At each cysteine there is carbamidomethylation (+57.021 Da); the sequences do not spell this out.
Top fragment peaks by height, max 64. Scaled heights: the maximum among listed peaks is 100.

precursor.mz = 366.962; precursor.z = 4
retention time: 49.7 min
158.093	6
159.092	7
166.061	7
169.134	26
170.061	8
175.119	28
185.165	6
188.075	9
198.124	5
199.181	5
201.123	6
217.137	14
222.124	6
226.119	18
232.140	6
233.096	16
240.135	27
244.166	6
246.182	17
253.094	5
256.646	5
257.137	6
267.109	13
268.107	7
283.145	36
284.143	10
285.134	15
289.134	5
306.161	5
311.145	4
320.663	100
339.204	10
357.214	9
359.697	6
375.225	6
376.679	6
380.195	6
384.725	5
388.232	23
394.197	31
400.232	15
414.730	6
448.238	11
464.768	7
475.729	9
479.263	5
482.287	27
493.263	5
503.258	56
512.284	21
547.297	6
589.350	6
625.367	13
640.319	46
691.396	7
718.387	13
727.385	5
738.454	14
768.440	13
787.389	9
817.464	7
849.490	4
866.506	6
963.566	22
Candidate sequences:
1) IMEKPQLLHEVK	almost certain, 99%
PTMs: none | Formula: C66H113N17O18S | Backbone bonds with an ion: 7 of 11 | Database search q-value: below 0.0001 | Precursor neutral mass: 1463.819 Da | Residues the ladder does not order: I1-K4, V11-K12
Labelled peaks:
246.182,y2
375.225,y3
512.284,y4
256.646,y4²⁺
625.367,y5
738.454,y6
866.506,y7
963.566,y8
482.287,y8²⁺
727.385,b6
357.214,y3-H2O
849.490,y7-NH3
217.137,a2

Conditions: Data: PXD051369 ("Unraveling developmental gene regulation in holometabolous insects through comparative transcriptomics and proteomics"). The specimen is from Bombyx mori. Sample details: material: whole animal; time: pupa, day 3 post-pupation; stage: pupa. Digest: trypsin. MS2 spectra: HCD, acquired on Orbitrap Exploris 480.